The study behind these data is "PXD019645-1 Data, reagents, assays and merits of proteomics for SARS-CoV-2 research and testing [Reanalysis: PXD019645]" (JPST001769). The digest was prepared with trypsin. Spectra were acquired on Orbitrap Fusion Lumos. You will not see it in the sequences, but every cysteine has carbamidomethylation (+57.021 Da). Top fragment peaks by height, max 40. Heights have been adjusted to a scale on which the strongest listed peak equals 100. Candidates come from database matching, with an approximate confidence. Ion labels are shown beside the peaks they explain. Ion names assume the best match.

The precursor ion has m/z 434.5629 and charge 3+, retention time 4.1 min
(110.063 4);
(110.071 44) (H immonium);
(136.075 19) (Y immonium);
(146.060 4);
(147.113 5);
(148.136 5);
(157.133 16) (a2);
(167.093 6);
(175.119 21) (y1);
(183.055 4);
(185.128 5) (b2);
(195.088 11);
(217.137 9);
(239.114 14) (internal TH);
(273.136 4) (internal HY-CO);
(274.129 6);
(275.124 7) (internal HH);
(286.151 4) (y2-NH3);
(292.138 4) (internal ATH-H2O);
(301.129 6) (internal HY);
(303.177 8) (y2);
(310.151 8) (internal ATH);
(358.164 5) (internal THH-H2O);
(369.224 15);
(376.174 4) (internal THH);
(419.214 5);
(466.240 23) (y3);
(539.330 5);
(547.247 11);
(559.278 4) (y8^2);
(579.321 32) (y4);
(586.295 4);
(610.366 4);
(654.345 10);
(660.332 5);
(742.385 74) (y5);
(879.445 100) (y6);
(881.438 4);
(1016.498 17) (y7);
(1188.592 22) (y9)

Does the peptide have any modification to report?
None to report.

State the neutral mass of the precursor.
1300.667 Da, obtained as 3 × (m/z − 1.00728).

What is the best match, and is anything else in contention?
LATHHYLYQR
Certainty: very high, 99%